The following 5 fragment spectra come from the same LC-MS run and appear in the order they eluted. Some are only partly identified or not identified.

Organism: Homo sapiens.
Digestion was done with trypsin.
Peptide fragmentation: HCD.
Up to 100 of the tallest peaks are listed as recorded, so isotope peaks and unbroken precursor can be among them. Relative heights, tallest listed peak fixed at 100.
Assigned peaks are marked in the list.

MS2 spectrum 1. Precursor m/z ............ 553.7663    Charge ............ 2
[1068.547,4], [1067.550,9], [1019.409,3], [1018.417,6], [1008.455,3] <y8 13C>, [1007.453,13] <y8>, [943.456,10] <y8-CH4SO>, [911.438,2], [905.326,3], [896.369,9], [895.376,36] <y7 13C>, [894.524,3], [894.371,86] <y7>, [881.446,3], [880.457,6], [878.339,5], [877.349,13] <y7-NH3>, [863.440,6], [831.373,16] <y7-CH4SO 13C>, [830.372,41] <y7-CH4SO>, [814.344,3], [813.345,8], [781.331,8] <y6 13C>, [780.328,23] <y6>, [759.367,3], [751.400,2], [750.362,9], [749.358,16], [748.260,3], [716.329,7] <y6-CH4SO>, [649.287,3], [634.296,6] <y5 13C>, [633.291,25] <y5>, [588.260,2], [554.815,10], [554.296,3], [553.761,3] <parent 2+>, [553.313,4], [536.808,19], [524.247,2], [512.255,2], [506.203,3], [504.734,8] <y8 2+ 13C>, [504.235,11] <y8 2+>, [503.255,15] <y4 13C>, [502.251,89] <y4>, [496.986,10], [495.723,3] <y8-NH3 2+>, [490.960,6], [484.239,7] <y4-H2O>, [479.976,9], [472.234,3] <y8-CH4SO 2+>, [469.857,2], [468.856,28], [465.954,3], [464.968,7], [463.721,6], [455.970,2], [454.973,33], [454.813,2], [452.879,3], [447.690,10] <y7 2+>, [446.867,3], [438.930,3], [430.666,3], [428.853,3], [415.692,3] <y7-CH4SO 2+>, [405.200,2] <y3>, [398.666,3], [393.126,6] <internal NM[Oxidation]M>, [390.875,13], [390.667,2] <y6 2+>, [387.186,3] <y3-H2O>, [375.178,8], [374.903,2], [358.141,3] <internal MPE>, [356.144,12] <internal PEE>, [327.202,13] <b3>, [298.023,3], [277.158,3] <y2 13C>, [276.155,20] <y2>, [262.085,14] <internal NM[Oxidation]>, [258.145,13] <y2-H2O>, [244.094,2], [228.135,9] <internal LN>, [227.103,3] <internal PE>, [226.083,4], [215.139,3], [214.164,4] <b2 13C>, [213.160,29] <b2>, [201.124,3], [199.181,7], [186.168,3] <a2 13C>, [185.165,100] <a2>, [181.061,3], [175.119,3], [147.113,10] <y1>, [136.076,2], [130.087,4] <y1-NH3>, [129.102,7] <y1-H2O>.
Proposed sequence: VLNM[Oxidation]MPEEK
ID confidence: almost certain, 98%
Runners-up: -
Chemical formula: C46H79N11O16S2
Precursor mass error: +3.0 ppm
Intensity explained: 68%
Taxon: Homo sapiens
Stretches of unproven order: none

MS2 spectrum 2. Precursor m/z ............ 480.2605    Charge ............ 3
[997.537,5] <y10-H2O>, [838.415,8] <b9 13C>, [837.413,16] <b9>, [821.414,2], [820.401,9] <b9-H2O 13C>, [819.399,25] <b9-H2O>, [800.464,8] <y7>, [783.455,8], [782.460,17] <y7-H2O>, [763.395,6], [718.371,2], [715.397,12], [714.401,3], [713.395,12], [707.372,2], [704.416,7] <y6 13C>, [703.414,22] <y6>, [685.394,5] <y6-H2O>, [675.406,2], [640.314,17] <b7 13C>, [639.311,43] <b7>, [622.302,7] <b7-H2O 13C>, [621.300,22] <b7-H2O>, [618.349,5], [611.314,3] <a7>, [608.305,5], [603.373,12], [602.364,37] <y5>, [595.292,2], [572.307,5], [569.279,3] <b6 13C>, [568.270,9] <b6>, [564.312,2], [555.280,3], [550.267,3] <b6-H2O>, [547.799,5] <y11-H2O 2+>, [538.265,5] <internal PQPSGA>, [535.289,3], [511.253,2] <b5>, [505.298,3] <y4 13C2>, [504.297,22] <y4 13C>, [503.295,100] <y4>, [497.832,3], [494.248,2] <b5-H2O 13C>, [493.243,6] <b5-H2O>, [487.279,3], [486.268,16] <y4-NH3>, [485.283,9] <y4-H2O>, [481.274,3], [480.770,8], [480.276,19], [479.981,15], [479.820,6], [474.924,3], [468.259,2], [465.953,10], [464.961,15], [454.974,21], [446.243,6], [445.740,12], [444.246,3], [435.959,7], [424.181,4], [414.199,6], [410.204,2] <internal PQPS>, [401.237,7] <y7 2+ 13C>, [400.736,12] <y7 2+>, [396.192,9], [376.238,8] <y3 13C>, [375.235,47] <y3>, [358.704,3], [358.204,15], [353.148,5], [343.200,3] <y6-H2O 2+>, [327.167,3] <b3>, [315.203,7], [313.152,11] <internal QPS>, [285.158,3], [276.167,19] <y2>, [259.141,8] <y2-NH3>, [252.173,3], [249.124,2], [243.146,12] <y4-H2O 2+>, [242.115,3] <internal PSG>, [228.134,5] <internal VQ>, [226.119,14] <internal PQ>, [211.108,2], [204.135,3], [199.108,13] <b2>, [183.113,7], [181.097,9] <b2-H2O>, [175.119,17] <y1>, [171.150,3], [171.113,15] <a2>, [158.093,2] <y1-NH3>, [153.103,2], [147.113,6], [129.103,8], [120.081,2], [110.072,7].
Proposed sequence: TPQPSGAPTVQVTR
ID confidence: almost certain, 99%
Runners-up: -
Chemical formula: C61H103N19O21
Precursor mass error: +1.4 ppm
Intensity explained: 67%
Taxon: Homo sapiens
Stretches of unproven order: T1-P2, P4-S5

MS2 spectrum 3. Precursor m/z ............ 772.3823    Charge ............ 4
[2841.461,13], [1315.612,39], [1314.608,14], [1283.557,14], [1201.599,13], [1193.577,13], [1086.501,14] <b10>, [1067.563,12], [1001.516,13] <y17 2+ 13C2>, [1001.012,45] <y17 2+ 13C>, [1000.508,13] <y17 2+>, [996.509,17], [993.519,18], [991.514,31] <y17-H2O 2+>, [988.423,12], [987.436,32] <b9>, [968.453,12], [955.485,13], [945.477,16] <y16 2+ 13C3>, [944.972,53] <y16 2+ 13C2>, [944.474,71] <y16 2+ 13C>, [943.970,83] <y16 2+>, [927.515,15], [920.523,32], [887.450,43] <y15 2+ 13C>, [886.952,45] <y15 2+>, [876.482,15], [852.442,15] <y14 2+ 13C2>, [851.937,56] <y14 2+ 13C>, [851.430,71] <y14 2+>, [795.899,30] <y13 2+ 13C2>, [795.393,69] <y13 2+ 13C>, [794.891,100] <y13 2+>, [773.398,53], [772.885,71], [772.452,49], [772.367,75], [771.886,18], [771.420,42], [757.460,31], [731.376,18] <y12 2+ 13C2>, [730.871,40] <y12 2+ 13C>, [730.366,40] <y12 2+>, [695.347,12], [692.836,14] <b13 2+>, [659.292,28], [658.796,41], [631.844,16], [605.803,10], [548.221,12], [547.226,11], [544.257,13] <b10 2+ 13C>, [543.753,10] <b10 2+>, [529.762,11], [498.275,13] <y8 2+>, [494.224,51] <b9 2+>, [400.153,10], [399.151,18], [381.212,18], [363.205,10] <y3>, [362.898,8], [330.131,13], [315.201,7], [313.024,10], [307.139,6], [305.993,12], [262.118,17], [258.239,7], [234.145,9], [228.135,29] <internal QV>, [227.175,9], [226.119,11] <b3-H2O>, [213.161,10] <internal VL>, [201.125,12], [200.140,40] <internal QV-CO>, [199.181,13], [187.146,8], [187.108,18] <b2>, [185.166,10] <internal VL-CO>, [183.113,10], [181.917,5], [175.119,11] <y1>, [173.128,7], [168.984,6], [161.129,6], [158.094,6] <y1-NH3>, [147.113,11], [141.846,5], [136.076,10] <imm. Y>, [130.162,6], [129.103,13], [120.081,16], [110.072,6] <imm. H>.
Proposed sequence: VSGDKNEEQVLNAIEAYTEHRPEITSR picked at isotope +1
ID confidence: about even, 60%
Runners-up: VSGDKNEEQVLN[Deamidated]AIEAYTEHRPEITSR - less likely, 20%; VSGDKN[Deamidated]EEQVLNAIEAYTEHRPEITSR - less likely, 5%
Taxon: Homo sapiens

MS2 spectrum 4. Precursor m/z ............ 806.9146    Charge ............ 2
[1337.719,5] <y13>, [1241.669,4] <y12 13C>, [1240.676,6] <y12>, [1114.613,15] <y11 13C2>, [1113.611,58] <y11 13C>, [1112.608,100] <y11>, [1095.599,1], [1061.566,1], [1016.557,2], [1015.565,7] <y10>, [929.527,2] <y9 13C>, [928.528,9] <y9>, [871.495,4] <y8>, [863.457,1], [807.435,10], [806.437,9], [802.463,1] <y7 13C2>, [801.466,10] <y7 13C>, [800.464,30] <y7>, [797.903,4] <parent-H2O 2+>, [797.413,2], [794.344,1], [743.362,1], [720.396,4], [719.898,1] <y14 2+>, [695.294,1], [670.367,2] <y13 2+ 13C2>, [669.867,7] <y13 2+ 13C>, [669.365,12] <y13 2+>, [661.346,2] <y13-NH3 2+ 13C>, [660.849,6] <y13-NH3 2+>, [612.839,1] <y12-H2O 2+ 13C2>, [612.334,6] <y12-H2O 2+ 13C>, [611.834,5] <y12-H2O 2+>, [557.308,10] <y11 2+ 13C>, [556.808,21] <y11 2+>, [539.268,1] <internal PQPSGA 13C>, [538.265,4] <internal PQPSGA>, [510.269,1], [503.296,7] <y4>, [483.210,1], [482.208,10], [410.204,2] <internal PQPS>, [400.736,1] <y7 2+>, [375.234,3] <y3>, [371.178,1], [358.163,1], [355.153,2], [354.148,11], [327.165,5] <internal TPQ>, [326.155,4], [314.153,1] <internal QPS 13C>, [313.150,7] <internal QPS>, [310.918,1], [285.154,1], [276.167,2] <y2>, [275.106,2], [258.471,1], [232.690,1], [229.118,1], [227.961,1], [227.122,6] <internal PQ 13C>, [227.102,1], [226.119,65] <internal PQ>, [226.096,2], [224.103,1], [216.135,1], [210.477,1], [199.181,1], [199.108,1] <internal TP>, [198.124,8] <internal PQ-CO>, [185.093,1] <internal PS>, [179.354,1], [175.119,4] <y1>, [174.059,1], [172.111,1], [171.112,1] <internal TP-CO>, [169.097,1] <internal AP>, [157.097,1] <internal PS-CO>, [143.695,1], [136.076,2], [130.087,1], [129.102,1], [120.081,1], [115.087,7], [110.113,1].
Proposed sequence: [Carbamyl]-MTPQPSGAPTVQVTR
ID confidence: almost certain, 99%
Runners-up: -
Chemical formula: C67H113N21O23S
Precursor mass error: +6.7 ppm
Intensity explained: 83%
Taxon: Homo sapiens
Stretches of unproven order: P9-V11

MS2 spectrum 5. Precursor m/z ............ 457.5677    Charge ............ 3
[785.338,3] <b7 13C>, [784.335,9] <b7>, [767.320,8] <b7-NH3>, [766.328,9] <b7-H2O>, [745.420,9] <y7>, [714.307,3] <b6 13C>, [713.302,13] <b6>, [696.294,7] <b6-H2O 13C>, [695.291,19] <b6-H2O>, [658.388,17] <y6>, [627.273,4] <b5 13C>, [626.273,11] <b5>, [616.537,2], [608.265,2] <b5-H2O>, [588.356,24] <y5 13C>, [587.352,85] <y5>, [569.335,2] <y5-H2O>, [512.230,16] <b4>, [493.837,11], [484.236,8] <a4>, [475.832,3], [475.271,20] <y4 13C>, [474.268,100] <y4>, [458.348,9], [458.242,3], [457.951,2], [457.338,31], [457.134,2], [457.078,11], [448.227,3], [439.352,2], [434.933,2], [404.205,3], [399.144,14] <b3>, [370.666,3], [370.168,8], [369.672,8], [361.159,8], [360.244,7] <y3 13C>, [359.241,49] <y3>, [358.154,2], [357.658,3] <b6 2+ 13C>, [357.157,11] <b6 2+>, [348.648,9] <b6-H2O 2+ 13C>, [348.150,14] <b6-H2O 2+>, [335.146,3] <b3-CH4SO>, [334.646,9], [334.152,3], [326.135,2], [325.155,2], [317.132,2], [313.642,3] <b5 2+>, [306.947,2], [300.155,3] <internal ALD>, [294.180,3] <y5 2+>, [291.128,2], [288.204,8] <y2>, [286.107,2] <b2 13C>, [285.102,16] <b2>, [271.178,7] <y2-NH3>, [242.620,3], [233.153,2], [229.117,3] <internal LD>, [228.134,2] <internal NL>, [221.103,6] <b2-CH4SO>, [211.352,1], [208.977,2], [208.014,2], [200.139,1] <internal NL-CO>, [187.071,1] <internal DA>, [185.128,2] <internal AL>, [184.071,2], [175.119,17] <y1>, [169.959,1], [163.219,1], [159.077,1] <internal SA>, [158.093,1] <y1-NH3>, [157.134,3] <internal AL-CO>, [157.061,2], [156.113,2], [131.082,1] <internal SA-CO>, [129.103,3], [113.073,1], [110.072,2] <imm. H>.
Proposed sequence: M[Oxidation]HNLNSALDALR
ID confidence: almost certain, 99%
Runners-up: -
Chemical formula: C56H95N19O19S
Precursor mass error: +2.9 ppm
Intensity explained: 78%
Taxon: Homo sapiens
Stretches of unproven order: M1-H2